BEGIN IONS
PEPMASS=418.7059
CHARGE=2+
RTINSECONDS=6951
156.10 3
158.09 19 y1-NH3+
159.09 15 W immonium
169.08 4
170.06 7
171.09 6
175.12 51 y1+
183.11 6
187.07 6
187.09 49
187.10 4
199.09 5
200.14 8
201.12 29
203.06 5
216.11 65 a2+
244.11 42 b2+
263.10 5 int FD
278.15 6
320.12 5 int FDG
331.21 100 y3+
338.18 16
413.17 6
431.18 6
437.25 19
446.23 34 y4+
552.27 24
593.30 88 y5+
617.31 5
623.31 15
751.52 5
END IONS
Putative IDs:
  GWFDGVR - firm
Modified residues: none; Elemental formula: C39H53N11O10; Monoisotopic mass: 835.3977 Da; Mass error: -0.5 ppm; Matched intensity: 65%; Cleavages seen: 4 of 6; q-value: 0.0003; Protein's organism: Pseudomonas aeruginosa; Precursor neutral mass: 835.397 Da; Stretches of unproven order: G1-W2, G5-V6

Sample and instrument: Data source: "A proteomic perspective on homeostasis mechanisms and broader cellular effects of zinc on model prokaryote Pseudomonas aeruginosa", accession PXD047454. Sample source (organism): Pseudomonas aeruginosa PAO1. Experimental condition: material: cells; medium: M9 minimal medium; time: 16 h (mid-log phase). Proteolysis: trypsin. Instrument for these spectra: Q Exactive.